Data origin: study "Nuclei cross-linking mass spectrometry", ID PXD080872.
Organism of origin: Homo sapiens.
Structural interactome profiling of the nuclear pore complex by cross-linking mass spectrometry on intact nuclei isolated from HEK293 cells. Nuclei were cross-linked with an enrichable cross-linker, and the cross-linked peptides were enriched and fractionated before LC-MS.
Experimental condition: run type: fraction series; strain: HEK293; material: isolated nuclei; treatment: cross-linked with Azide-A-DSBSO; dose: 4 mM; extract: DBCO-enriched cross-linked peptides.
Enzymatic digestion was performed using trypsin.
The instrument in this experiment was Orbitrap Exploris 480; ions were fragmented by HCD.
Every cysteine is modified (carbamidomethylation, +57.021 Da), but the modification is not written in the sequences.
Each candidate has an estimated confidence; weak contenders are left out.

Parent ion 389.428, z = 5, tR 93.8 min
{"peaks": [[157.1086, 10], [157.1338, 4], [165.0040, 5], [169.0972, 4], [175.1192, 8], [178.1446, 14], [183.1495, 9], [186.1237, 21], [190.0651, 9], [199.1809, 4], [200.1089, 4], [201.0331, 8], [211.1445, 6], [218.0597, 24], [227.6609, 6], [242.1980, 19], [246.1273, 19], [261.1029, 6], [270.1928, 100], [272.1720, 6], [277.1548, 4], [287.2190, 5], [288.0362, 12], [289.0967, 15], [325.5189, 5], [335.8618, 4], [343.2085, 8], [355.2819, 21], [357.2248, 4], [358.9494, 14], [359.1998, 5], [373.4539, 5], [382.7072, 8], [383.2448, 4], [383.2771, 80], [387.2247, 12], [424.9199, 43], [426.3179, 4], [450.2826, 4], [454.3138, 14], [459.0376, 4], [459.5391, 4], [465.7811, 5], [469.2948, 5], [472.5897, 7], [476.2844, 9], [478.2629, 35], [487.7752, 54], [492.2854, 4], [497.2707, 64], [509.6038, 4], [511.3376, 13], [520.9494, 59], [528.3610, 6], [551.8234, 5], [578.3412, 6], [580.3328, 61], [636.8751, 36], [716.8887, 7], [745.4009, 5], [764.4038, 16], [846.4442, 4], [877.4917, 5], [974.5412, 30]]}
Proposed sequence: RLIAGCIGKPLGEQFRK [near certain, 99%]
Molecular formula: C86H147N27O22S | Explained intensity: 80% | Bonds covered: 12 of 16 | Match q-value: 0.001 | Source protein: Exportin-5 (XPO5, Q9HAV4) | Position in protein: 1152-1168 | Taxon: Homo sapiens
Fragment matches:
183.15: internal-PL-CO
186.12: internal-GK
190.07: internal-GC-CO
211.14: internal-PL
218.06: internal-GC
227.66: b4^2
242.20: a2
270.19: b2
289.10: internal-AGC
325.52: y8^3
355.28: a3
382.71: y6^2
383.28: b3
387.22: y10^3
424.92: y11^3
426.32: a4
450.28: y3
454.31: b4
476.28: b9-H2O^2
478.26: y12^3
487.78: y8^2
497.27: y13^3
511.34: b5
520.95: y14^3
551.82: y9^2
578.34: y4
580.33: y10^2
636.88: y11^2
716.89: y12^2
745.40: y13^2
764.40: y6
877.49: y7
974.54: y8